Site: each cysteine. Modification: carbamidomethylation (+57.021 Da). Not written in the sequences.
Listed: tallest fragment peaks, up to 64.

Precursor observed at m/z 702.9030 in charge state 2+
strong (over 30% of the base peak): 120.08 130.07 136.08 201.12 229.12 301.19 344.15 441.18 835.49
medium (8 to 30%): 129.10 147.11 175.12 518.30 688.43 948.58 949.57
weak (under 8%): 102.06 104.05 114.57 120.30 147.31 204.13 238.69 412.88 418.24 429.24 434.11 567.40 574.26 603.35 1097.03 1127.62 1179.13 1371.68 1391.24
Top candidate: DLDIIFSELVLK
Estimated confidence: 0.99
Competing matches: nothing close
Calculated mass: 1403.7912 Da
Explained intensity: 55%
Bond coverage: 6 of 11
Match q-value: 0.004
Protein: Obg-like ATPase 1 (30M24.50, Q586U4)
Protein positions: 146-157
Species: Trypanosoma brucei
Precursor neutral mass: 1403.791 Da
Order not shown by the fragments: D1-L2, S7-L11
Assignments: [(102.06, "imm(E)"), (120.08, "imm(F)"), (129.10, "y1-18"), (147.11, "y1"), (201.12, "a2"), (229.12, "b2"), (344.15, "b3"), (429.24, "int. SELV"), (688.43, "y6"), (835.49, "y7"), (948.58, "y8")]

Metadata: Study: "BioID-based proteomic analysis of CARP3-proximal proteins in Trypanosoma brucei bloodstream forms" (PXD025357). Species of origin: Trypanosoma brucei. Recorded for this sample: material: cells; time: bloodstream form. Proteolysis was carried out with trypsin. For these measurements the instrument was Q Exactive. The peak lists were processed by MaxQuant, which moves fragments of known charge to their 1+ m/z.